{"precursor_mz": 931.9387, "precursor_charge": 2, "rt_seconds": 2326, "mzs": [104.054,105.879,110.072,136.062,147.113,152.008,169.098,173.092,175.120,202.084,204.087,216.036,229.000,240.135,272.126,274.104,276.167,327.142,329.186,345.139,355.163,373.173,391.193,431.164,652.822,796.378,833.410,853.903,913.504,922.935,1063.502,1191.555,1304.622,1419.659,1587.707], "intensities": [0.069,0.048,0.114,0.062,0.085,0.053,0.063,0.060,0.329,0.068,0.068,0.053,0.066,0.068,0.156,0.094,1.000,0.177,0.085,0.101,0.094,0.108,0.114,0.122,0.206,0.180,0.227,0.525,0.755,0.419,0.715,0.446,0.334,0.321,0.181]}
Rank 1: VGDTADLQTEANKEDTR [firm, 99%]
Modified residues: none
Formula: C74H123N23O33
Monoisotopic mass: 1861.8654 Da
Explained intensity: 74%
Bonds covered: 11 of 16
Protein's organism: Gallus gallus
Measured neutral mass: 1861.863 Da
Identified fragments: 173.092 internal TA; 175.120 y1; 272.126 b3; 274.104 internal GDT; 276.167 y2; 345.139 internal GDTA; 355.163 b4-H2O; 373.173 b4; 391.193 y3; 652.822 y11^2+; 796.378 y14^2+; 833.410 y7; 853.903 y15^2+; 922.935 prec-H2O^2+; 1063.502 y9; 1191.555 y10; 1304.622 y11; 1419.659 y12; 1587.707 b15

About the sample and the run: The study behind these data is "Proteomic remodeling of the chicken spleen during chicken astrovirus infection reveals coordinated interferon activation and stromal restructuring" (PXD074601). Sample organism: Gallus gallus. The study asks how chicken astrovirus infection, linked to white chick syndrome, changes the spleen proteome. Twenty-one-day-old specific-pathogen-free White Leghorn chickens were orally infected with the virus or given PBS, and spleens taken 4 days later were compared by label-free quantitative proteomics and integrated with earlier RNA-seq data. Sample conditions: strain: specific-pathogen-free White Leghorn; material: spleen; time: 4 days post-infection. Digestion of the proteins employed trypsin. Spectra were acquired on Q Exactive.